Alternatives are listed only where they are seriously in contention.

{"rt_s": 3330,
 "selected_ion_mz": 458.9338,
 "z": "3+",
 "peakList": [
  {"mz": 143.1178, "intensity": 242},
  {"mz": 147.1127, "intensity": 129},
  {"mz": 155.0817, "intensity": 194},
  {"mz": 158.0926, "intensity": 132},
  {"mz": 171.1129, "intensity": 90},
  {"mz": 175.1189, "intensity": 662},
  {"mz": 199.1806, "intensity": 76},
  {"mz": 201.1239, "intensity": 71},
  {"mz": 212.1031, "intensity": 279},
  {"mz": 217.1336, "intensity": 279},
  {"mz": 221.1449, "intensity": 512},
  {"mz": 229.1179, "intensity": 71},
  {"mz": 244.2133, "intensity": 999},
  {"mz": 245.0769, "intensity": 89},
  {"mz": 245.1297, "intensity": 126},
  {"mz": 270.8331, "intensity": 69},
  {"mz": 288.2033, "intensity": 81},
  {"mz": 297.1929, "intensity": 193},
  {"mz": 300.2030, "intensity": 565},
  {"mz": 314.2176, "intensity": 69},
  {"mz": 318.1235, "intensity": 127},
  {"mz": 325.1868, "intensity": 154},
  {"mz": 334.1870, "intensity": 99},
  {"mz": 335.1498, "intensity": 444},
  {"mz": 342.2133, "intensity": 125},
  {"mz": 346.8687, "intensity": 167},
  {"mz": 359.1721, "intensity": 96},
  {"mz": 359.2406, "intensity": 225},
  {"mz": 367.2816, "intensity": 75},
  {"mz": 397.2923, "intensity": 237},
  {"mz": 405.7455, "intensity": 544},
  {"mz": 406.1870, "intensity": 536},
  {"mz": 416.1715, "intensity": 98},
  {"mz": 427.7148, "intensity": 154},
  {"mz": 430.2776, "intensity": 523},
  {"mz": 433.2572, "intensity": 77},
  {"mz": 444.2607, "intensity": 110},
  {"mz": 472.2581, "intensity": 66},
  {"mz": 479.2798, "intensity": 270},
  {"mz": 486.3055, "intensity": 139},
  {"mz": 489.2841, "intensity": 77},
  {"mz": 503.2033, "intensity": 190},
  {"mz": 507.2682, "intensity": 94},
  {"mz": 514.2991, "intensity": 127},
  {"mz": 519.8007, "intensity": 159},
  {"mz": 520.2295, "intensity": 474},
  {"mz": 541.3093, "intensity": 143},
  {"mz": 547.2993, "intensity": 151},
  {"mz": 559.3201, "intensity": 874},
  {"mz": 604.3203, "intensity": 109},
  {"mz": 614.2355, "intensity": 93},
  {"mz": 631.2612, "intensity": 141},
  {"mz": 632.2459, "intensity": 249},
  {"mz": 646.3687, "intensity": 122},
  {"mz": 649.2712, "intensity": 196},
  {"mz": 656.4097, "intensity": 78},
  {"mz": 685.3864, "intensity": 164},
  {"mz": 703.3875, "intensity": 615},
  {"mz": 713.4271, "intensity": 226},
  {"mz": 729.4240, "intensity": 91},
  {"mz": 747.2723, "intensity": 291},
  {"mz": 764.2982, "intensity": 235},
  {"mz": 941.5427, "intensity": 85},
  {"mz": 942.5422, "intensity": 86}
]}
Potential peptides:
* VPHVGGVGIEAALR, confident, 99%
Modified residues: none | Precursor mass error: +1.2 ppm | Share of listed intensity explained: 34% | Bond coverage: 10 of 13 | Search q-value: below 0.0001 | Precursor neutral mass: 1373.780 Da
Assignments:
- y5, 559.32
- y1, 175.12
- b8, 703.39
- y8-18(2+), 405.75
- y4, 430.28
- b4(2+), 217.13
- y3, 359.24
- b6, 547.30
- y5-18, 541.31
- y1-17, 158.09
- y3-17, 342.21
- b7, 646.37
- b3, 334.19
- y7, 729.42
- y10, 942.54
- y2, 288.20
- b4, 433.26

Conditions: The sample comes from Entamoeba histolytica HM-1:IMSS. Sample conditions: strain: HM-1:IMSS; material: trophozoites; genotype: empty vector (pEhEx-HA mock); treatment: DSP crosslinking; medium: BIS medium; extract: anti-HA co-immunoprecipitation eluate. Peptides were generated by digestion with trypsin. Instrument: Orbitrap Fusion Lumos.